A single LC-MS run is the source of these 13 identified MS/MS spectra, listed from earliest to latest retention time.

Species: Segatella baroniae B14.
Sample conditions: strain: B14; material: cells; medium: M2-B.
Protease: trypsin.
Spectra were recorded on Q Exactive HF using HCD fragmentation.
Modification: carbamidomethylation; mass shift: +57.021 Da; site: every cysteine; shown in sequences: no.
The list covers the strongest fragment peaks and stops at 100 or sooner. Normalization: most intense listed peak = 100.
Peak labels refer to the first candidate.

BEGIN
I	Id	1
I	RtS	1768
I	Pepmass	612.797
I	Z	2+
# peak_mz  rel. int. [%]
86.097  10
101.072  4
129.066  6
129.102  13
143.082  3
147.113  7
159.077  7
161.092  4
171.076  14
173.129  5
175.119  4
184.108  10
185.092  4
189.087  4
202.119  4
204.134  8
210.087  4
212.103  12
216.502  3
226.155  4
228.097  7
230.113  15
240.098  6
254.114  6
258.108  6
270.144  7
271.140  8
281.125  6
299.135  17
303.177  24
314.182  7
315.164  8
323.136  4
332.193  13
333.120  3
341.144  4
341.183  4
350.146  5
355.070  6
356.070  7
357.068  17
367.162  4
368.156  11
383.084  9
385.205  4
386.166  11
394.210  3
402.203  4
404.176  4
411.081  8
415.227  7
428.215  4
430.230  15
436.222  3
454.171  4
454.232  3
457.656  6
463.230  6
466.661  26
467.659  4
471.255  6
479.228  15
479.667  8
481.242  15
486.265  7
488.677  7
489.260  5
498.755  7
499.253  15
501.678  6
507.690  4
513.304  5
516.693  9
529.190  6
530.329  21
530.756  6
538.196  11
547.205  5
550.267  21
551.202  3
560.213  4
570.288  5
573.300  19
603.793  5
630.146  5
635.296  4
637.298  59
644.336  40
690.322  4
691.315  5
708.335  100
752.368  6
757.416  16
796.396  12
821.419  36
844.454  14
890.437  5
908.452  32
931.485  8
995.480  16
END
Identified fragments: y1 at 147.113, y2 at 204.134, y3 at 332.193, y4 at 479.228, y5 at 550.267, y6 at 637.298, y7 at 708.335, y8 at 821.419, y9 at 908.452, y10 at 995.480, b2 at 129.066, b3 at 230.113, b5 at 404.176, y1-H2O at 129.102, y3-H2O at 314.182, y3-NH3 at 315.164, y4-CH4SO at 415.227, y5-CH4SO at 486.265, y6-CH4SO at 573.300, y7-CH4SO at 644.336, y7-H2O at 690.322, y7-NH3 at 691.315, y8-CH4SO at 757.416, y9-CH4SO at 844.454, y9-H2O at 890.437, y10-CH4SO at 931.485, b3-H2O at 212.103, b4-H2O at 299.135, b5-H2O at 386.166, b6-H2O at 499.253, b7-H2O at 570.288, a2 at 101.072, a3 at 202.119, parent-H2O^2 at 603.793, int(GT) at 159.077, int(TS-CO) at 161.092, int(TS-H2O) at 171.076, int(TS) at 189.087, int(M[Oxidation]QG) at 333.120, immonium L/I at 86.097
Match: AGTSSLASAM[Oxidation]QGK (confident)

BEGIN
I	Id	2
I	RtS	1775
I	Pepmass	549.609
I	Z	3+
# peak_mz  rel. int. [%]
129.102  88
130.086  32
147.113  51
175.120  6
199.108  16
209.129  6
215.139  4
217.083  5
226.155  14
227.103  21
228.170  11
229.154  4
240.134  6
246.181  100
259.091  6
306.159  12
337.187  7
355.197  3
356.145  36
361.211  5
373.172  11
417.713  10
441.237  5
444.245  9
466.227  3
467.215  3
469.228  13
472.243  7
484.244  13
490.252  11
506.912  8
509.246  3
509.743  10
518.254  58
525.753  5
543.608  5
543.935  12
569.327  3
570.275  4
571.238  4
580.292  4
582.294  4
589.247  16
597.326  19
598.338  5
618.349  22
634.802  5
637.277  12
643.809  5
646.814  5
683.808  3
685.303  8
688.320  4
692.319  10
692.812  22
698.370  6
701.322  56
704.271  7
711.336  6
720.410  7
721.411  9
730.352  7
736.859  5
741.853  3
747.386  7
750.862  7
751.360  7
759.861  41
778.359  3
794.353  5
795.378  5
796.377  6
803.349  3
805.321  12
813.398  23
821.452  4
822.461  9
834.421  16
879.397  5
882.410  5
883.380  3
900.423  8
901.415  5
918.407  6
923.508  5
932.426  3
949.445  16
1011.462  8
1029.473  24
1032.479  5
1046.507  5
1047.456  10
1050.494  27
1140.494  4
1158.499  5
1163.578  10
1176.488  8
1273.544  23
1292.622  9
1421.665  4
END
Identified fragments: y1 at 147.113, y2 at 246.181, y3 at 361.211, y4 at 490.252, y5 at 618.349, y6 at 747.386, y7 at 834.421, y7^2 at 417.713, y8 at 949.445, y9 at 1050.494, y9^2 at 525.753, y10 at 1163.578, y10^2 at 582.294, y11 at 1292.622, y11^2 at 646.814, y12 at 1421.665, y12^2 at 711.336, y13^2 at 759.861, y13^3 at 506.912, b2 at 226.155, b3 at 355.197, b4 at 484.244, b5 at 597.326, b6 at 698.370, b7 at 813.398, b8 at 900.423, b9 at 1029.473, b11^2 at 643.809, b12^2 at 701.322, b13^2 at 750.862, y1-H2O at 129.102, y1-NH3 at 130.086, y2-H2O at 228.170, y2-NH3 at 229.154, y4-H2O at 472.243, y8-NH3 at 932.426, y9-H2O at 1032.479, b2-NH3 at 209.129, b3-H2O at 337.187, b4-H2O at 466.227, b4-NH3 at 467.215, b5-NH3 at 580.292, b7-NH3 at 796.377, b9-H2O at 1011.462, b11-H2O^2 at 634.802, b12-H2O^2 at 692.319, b12-NH3^2 at 692.812, b13-H2O^2 at 741.853, a5 at 569.327, parent-H2O^3 at 543.608, parent-NH3^3 at 543.935, int(PE-CO) at 199.108, int(IT) at 215.139, int(TD) at 217.083, int(PE) at 227.103, int(EE) at 259.091, int(PEE) at 356.145, int(KED) at 373.172, int(PEEI) at 469.228, int(PEEIT) at 570.275, int(PEEITD) at 685.303, b13^2 M+1 at 751.360
Match: KPEEITDSEKEDVK (confident)

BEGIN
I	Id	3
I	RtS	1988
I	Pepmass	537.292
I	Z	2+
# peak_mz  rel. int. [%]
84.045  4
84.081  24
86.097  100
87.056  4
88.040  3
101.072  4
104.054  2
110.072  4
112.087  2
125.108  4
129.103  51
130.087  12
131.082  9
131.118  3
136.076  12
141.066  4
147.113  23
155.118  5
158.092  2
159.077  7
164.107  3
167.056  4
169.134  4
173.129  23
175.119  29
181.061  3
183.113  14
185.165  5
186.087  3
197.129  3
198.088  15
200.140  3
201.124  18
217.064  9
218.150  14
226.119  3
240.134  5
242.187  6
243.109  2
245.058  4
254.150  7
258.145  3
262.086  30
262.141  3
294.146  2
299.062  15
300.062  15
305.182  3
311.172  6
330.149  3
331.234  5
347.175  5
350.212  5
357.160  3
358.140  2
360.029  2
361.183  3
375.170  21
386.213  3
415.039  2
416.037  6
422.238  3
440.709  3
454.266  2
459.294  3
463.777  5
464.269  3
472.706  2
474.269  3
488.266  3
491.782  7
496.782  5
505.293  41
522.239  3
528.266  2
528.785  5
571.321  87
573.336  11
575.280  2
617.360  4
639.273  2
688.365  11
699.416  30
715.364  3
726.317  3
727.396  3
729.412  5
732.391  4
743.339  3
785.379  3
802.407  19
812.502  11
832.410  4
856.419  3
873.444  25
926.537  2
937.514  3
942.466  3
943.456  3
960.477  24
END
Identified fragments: y1 at 175.119, y3 at 361.183, y4 at 474.269, y5 at 571.321, y6 at 699.416, y6^2 at 350.212, y7 at 812.502, y8 at 926.537, y8^2 at 463.777, b2 at 262.086, b3 at 375.170, y1-NH3 at 158.092, b2-CH4SO at 198.088, b2-NH3 at 245.058, b3-CH4SO at 311.172, b3-H2O at 357.160, b3-NH3 at 358.140, a3 at 347.175, parent-CH4SO^2 at 505.293, parent-NH3^2 at 528.785, immonium K-NH3 at 84.081, immonium L/I at 86.097, immonium N at 87.056, immonium D at 88.040, immonium M at 104.054, immonium R-NH3 at 112.087
Match: M[Oxidation]NIKPLADR (confident)
Likely interfering peptide: LSANDNQLAK, 2+, precursor 537.28. Ions: y1 at 147.113, b2 at 201.124, y2 at 218.150, y3 at 331.234, y4 at 459.294, y5 at 573.336, y6 at 688.365, y7 at 802.407, b8 at 856.419, y8 at 873.444, y9 at 960.477

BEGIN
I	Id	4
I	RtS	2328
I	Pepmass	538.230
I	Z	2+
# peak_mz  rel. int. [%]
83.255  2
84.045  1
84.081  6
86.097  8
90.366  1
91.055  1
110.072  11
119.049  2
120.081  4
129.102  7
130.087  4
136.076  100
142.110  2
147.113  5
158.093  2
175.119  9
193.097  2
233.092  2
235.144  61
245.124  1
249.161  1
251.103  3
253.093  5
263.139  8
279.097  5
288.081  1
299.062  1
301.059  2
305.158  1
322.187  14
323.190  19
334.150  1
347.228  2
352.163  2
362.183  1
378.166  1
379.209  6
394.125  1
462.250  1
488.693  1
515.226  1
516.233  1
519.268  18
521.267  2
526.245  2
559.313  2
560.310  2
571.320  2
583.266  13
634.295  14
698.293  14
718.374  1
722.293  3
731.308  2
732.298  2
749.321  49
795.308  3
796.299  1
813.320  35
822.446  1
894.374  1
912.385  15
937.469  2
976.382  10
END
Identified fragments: y1 at 175.119, y2 at 322.187, y3 at 379.209, y4 at 526.245, y5 at 583.266, y6 at 698.293, y7 at 813.320, y8 at 976.382, y8^2 at 488.693, b2 at 263.139, b3 at 378.166, y1-NH3 at 158.093, y2-NH3 at 305.158, y3-NH3 at 362.183, y5-CH4SO at 519.268, y6-CH4SO at 634.295, y7-CH4SO at 749.321, y7-H2O at 795.308, y7-NH3 at 796.299, y8-CH4SO at 912.385, a2 at 235.144, int(YD-CO) at 251.103, int(YD) at 279.097, int(DDG) at 288.081, int(YDD) at 394.125, immonium F at 120.081, immonium Y at 136.076
Match: VYDDGM[Oxidation]GFR (confident)

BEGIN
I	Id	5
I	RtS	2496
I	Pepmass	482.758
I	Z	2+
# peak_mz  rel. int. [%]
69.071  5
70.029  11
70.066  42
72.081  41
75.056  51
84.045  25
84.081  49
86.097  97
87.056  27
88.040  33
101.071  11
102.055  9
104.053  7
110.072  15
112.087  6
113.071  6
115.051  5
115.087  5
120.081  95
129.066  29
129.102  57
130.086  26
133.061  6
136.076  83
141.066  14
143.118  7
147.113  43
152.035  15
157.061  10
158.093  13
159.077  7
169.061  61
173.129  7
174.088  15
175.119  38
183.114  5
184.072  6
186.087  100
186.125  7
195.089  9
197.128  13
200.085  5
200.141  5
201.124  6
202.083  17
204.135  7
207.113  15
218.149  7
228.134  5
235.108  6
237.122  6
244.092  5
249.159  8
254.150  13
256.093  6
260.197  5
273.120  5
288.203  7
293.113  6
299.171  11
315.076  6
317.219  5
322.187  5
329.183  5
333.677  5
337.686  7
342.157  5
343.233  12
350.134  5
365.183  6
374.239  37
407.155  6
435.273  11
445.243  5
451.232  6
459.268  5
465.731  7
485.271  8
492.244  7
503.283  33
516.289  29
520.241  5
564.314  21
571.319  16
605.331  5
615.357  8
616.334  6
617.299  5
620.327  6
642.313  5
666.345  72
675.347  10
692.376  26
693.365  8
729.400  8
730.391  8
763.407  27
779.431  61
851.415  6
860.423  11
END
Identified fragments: y1 at 147.113, y2 at 260.197, y3 at 317.219, y4 at 374.239, y5 at 503.283, y6 at 666.345, y6^2 at 333.677, y7 at 779.431, b2 at 186.087, b3 at 299.171, y1-H2O at 129.102, y1-NH3 at 130.086, y5-H2O at 485.271, y8-H2O^2 at 445.243, b2-NH3 at 169.061, a2 at 158.093, int(GGI) at 228.134, int(EGG) at 244.092, int(YEG) at 350.134, int(YEGG) at 407.155, immonium E-H2O at 84.045, immonium K-NH3 at 84.081, immonium L/I at 86.097, immonium Q at 101.071, immonium E at 102.055, immonium Y at 136.076
Match: GQLYEGGIK (confident)

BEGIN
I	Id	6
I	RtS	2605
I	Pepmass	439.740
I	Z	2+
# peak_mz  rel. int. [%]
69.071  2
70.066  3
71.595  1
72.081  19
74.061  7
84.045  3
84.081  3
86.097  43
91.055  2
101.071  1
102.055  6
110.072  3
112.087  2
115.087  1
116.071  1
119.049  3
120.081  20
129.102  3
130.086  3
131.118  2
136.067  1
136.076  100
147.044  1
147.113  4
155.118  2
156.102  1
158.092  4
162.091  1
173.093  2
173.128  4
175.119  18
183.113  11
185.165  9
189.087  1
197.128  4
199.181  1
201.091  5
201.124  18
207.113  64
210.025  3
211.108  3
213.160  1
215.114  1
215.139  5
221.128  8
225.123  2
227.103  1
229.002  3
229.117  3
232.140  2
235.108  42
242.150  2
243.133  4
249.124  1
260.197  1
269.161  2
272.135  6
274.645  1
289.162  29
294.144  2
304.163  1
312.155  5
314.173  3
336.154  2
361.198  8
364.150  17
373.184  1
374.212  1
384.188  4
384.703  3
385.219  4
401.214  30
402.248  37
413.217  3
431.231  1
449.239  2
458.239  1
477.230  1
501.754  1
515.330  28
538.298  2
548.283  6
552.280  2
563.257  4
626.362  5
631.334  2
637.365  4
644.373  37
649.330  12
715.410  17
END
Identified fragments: y1 at 175.119, y2 at 232.140, y3 at 289.162, y4 at 402.248, y5 at 515.330, y6 at 644.373, y7 at 715.410, b2 at 235.108, b3 at 364.150, b4 at 477.230, y1-NH3 at 158.092, y2-NH3 at 215.114, y3-NH3 at 272.135, y4-NH3 at 385.219, y6-H2O at 626.362, a2 at 207.113, a3 at 336.154, a4 at 449.239, parent-NH3^2 at 431.231, int(EI-CO) at 215.139, int(EI-H2O) at 225.123, int(EI) at 243.133, int(AEI) at 314.173, immonium E-H2O at 84.045, immonium L/I at 86.097, immonium E at 102.055, immonium R-NH3 at 112.087, immonium Y at 136.076
Match: YAEIIGGR (confident)

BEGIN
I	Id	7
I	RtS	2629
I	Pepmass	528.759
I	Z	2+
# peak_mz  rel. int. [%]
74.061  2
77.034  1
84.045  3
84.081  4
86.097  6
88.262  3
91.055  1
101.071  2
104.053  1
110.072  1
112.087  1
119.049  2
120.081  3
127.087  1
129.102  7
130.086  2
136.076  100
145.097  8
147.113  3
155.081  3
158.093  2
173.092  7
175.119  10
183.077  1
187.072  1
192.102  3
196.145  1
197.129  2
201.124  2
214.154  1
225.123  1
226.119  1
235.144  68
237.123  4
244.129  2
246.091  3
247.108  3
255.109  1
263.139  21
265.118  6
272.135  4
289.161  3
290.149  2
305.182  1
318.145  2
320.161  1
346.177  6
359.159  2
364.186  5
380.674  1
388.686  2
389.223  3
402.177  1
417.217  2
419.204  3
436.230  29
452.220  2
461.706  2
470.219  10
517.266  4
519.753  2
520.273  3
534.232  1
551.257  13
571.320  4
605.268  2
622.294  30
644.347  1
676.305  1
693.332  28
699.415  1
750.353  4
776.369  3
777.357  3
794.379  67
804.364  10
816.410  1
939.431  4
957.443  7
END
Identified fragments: y1 at 175.119, y2 at 289.161, y3 at 436.230, y4 at 551.257, y5 at 622.294, y6 at 693.332, y7 at 794.379, y8 at 957.443, b2 at 263.139, b3 at 364.186, y1-NH3 at 158.093, y2-NH3 at 272.135, y3-NH3 at 419.204, y4-NH3 at 534.232, y5-NH3 at 605.268, y6-NH3 at 676.305, y7-H2O at 776.369, y7-NH3 at 777.357, y7-H2O^2 at 388.686, y8-H2O at 939.431, y8-H2O^2 at 470.219, b3-H2O at 346.177, b4-H2O at 417.217, b7-H2O at 750.353, a2 at 235.144, parent-H2O^2 at 519.753, int(TA-CO) at 145.097, int(TA-H2O) at 155.081, int(TA) at 173.092, int(AD) at 187.072, int(TAA-H2O) at 226.119, int(YT-CO) at 237.123, int(TAA) at 244.129, int(YT-H2O) at 247.108, int(YT) at 265.118, int(TAAD) at 359.159, immonium T at 74.061, immonium R-NH3 at 112.087, immonium F at 120.081, immonium Y at 136.076
Match: VYTAADFNR (confident)

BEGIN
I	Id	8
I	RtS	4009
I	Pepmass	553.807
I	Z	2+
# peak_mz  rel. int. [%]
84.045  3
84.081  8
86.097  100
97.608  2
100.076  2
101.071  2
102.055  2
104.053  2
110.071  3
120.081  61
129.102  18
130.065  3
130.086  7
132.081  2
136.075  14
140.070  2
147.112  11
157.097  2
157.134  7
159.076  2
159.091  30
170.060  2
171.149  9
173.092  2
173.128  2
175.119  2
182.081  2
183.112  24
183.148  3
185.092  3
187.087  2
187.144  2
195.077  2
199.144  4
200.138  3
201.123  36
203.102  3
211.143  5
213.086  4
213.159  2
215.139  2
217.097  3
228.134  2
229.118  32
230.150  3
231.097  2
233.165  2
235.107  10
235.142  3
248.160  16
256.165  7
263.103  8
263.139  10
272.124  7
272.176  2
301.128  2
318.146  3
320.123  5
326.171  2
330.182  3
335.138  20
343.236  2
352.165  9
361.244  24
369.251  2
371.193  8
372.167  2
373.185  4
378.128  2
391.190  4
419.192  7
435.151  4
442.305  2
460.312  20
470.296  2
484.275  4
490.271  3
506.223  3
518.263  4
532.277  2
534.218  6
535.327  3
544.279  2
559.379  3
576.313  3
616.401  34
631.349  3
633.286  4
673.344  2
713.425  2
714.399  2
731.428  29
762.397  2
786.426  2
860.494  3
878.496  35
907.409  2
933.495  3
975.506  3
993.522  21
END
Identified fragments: y1 at 147.112, y2 at 248.160, y3 at 361.244, y4 at 460.312, y5 at 559.379, y6 at 616.401, y7 at 731.428, y8 at 878.496, y9 at 993.522, b2 at 229.118, y1-H2O at 129.102, y1-NH3 at 130.086, y2-H2O at 230.150, y3-H2O at 343.236, y4-H2O at 442.305, y7-NH3 at 714.399, y9-H2O at 975.506, a2 at 201.123, int(GV) at 157.097, int(VV-CO) at 171.149, int(LT-CO) at 187.144, int(VV) at 199.144, int(VL) at 213.159, int(LT) at 215.139, int(DF-CO) at 235.107, int(GVV) at 256.165, int(DF) at 263.103, int(DGV) at 272.124, int(FDG) at 320.123, int(GVVL) at 369.251, int(DGVV) at 371.193, int(DFD) at 378.128, int(FDGV) at 419.192, int(DFDG) at 435.151, immonium K-NH3 at 84.081, immonium L/I at 86.097, immonium F at 120.081
Match: LDFDGVVLTK (confident)

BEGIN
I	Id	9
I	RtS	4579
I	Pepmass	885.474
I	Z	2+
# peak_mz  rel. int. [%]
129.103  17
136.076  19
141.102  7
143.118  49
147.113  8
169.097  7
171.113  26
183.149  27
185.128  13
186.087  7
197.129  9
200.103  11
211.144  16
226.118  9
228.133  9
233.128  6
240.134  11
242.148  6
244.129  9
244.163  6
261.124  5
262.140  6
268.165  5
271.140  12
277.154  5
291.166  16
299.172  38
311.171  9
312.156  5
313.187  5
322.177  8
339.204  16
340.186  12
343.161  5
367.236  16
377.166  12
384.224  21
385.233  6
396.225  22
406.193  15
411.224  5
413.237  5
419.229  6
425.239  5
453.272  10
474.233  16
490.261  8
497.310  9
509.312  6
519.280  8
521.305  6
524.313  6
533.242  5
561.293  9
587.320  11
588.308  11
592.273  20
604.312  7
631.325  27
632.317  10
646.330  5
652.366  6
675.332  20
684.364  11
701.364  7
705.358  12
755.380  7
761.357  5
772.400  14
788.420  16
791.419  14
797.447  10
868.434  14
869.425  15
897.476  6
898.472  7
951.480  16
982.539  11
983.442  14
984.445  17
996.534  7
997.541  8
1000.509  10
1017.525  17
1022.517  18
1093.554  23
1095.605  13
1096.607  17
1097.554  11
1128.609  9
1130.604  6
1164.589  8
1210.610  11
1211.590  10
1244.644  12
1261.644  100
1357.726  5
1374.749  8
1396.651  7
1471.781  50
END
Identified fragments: y2 at 262.140, y3 at 377.166, y5 at 561.293, y6 at 675.332, y7 at 788.420, y8 at 951.480, y9 at 1022.517, y10 at 1093.554, y11 at 1164.589, y12 at 1261.644, y12^2 at 631.325, y14 at 1471.781, b2 at 171.113, b3 at 299.172, b4 at 396.225, b5 at 509.312, b10 at 982.539, y2-H2O at 244.129, y15-H2O^2 at 791.419, a2 at 143.118, int(PA-CO) at 141.102, int(PA) at 169.097, int(PL-CO) at 183.149, int(AI) at 185.128, int(NA) at 186.087, int(PL) at 211.144, int(QP) at 226.118, int(IN) at 228.133, int(PAA) at 240.134, int(IQ) at 242.148, int(YI) at 277.154, int(PAAA) at 311.171, int(IQP) at 339.204, int(AAYI) at 419.229, int(PAAAY) at 474.233, int(PLPAAA) at 521.305, int(PAAAYI) at 587.320, immonium Y at 136.076
Match: GIQPLPAAAYINAIDKD (confident)

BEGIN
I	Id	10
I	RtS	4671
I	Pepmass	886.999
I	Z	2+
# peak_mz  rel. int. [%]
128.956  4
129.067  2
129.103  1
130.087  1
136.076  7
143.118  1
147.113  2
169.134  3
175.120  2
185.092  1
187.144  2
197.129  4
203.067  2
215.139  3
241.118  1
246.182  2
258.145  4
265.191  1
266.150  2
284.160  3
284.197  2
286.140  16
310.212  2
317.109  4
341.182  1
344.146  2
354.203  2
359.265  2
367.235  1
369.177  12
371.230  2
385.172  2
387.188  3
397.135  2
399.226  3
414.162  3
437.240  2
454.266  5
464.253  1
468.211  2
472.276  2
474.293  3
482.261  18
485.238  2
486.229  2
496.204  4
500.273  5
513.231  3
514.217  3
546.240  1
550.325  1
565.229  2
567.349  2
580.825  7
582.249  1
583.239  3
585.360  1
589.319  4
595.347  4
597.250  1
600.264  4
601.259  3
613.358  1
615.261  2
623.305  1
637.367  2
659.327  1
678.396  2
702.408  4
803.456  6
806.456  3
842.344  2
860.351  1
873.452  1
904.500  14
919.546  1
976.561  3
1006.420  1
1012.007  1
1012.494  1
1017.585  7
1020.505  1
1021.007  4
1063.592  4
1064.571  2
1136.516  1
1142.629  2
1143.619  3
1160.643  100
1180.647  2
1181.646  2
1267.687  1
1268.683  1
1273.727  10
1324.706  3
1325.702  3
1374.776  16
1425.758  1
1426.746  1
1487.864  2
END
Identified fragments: y1 at 175.120, y5 at 678.396, y6 at 806.456, y7 at 919.546, y8 at 976.561, y9 at 1063.592, y10 at 1160.643, y10^2 at 580.825, y11 at 1273.727, y11^2 at 637.367, y12 at 1374.776, y13 at 1487.864, b3 at 286.140, b4 at 399.226, b5 at 500.273, b6 at 613.358, y10-H2O at 1142.629, y10-NH3 at 1143.619, b5-H2O at 482.261, b6-H2O at 595.347, a3 at 258.145, a4 at 371.230, a5 at 472.276, a6 at 585.360, int(PS) at 185.092, int(IT-CO) at 187.144, int(IT-H2O) at 197.129, int(IT) at 215.139, int(GII) at 284.197, immonium Y at 136.076
Match: DGIITLPSGLQYQVIR (confident)

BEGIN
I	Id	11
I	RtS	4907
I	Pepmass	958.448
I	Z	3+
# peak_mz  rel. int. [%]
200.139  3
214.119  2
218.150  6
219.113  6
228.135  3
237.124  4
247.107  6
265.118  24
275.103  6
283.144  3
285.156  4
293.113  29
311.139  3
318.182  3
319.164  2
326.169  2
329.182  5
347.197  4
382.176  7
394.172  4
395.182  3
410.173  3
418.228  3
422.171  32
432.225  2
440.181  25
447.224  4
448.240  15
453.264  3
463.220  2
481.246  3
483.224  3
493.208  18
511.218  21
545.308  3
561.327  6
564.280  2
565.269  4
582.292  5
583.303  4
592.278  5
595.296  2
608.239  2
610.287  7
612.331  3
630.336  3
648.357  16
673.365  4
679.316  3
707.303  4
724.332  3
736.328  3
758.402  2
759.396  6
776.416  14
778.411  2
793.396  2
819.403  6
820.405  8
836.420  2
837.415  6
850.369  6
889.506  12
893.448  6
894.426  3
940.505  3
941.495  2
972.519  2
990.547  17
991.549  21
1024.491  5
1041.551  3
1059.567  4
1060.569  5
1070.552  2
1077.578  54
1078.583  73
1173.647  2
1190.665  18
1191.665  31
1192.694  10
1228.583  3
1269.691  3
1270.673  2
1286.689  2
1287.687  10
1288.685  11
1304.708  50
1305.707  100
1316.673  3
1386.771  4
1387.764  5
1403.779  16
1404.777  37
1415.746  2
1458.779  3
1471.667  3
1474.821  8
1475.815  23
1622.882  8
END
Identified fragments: y6 at 673.365, y7 at 836.420, y8 at 893.448, y8^2 at 447.224, y9 at 1024.491, y11 at 1228.583, y13 at 1471.667, b6 at 736.328, b7 at 850.369, y7-NH3 at 819.403
Match: NPFTFENPMNPIDQGFMGYGQNVQK (probable)
Likely interfering peptide: EYFAVNLSTLQSLTEAK, 2+, precursor 957.50. Ions: y2 at 218.150, b2 at 293.113, b3 at 440.181, y4 at 448.240, b4 at 511.218, y5 at 561.327, b5 at 610.287, y6 at 648.357, b6 at 724.332, y7 at 776.416, b7 at 837.415, y9 at 990.547, y10 at 1077.578, y11 at 1190.665, y12 at 1304.708, y13 at 1403.779, y14 at 1474.821

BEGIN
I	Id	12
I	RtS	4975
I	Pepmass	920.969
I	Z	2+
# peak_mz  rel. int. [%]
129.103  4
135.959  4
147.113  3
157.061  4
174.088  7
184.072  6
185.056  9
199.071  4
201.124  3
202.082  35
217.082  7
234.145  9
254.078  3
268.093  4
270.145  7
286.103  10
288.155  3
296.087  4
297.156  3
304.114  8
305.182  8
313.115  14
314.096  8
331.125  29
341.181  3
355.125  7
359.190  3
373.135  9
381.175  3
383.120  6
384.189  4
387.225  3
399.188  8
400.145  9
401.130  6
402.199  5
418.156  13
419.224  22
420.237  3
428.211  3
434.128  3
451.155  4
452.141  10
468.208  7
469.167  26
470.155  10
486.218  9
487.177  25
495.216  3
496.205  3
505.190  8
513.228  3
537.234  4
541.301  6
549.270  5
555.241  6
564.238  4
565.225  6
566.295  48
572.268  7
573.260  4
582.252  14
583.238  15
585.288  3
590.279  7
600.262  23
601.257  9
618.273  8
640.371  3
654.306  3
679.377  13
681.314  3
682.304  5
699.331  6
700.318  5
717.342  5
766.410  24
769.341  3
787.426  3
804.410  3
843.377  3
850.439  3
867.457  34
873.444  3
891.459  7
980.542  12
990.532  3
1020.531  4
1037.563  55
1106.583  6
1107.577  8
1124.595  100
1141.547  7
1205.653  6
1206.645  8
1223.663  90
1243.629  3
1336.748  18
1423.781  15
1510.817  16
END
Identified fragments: y1 at 147.113, y2 at 234.145, y3 at 305.182, y4 at 419.224, y5 at 566.295, y6 at 679.377, y7 at 766.410, y8 at 867.457, y9 at 980.542, y10 at 1037.563, y11 at 1124.595, y12 at 1223.663, y13 at 1336.748, y14 at 1423.781, y15 at 1510.817, b2 at 202.082, b3 at 331.125, b4 at 418.156, b5 at 505.190, b6 at 618.273, b7 at 717.342, y1-H2O at 129.103, y3-NH3 at 288.155, y4-NH3 at 402.199, y5-NH3 at 549.270, y8-NH3 at 850.439, y10-NH3 at 1020.531, y11-H2O at 1106.583, y11-NH3 at 1107.577, y12-H2O at 1205.653, y12-NH3 at 1206.645, b2-H2O at 184.072, b2-NH3 at 185.056, b3-H2O at 313.115, b3-NH3 at 314.096, b4-H2O at 400.145, b4-NH3 at 401.130, b5-H2O at 487.177, b6-H2O at 600.262, b7-H2O at 699.331, b7-NH3 at 700.318, b9-H2O at 843.377, a2 at 174.088, a6 at 590.279, int(SE-H2O) at 199.071, int(SI) at 201.124, int(SE) at 217.082, int(SES-H2O) at 286.103, int(SES) at 304.114, int(SGLT) at 359.190, int(SSIV) at 387.225
Match: NSESSIVSGLTSIFNASK (confident)

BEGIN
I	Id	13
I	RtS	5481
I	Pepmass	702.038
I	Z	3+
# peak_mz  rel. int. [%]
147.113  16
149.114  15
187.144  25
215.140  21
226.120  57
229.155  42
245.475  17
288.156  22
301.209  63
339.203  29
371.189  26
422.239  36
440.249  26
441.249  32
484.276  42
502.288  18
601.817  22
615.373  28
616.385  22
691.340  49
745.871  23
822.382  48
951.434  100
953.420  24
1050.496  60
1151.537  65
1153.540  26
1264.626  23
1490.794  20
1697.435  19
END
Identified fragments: y1 at 147.113, y6 at 691.340, y7 at 822.382, y8 at 951.434, y9 at 1050.496, y10 at 1151.537, y11 at 1264.626, b2 at 215.140, b5 at 502.288, b6 at 615.373, b4-H2O at 371.189, b5-H2O at 484.276, a2 at 187.144, int(PQ) at 226.120, int(SSI) at 288.156, int(IPQ) at 339.203, int(PQLT) at 440.249
Match: LTSSIIPQLTVEMINDMAK (confident)